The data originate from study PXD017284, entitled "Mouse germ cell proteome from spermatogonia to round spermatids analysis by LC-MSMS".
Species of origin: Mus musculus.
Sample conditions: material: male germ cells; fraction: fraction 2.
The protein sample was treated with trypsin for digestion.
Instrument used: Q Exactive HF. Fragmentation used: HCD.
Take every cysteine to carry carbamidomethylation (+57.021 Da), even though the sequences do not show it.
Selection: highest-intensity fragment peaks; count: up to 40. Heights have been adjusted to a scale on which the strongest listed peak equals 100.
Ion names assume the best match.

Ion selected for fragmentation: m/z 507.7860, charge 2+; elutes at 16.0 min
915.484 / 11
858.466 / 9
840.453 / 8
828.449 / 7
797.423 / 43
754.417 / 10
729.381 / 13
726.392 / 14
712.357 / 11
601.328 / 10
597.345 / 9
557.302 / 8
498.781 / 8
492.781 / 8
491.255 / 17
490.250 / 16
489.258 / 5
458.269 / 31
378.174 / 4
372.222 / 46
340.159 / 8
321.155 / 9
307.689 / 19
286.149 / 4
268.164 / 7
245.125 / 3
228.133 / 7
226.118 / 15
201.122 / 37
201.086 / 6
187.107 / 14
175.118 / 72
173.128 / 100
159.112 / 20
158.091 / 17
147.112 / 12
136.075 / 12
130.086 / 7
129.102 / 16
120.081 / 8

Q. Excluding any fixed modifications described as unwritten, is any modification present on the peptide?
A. Negative.

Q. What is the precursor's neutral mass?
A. Subtract 1.00728 from the m/z and multiply the result by 2: 1013.557 Da.

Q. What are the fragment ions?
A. 175.12 [y1], 458.27 [y4], 307.69 [y5^2], 201.12 [b2], 557.30 [b5], 840.45 [b8], 158.09 [y1-NH3], 245.13 [y2-NH3], 597.35 [y5-NH3], 726.39 [y6-NH3], 797.42 [y7-NH3], 173.13 [a2], 498.78 [parent-H2O^2], 159.11 [int. VS-CO], 187.11 [int. VS], 201.09 [int. AE], 286.15 [int. ER]

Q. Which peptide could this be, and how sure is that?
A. SLAERPVSR
Assignment confidence: 99%

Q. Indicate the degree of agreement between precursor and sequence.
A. We calculate m/z 507.7882, so the error is -4.3 ppm.

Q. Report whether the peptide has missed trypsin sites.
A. No.

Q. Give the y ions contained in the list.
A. y1, y4 and y5.

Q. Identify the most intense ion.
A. The peak at m/z 173.128 belongs to a2, i.e. the first 2 residues (SL), charge 1+, minus CO.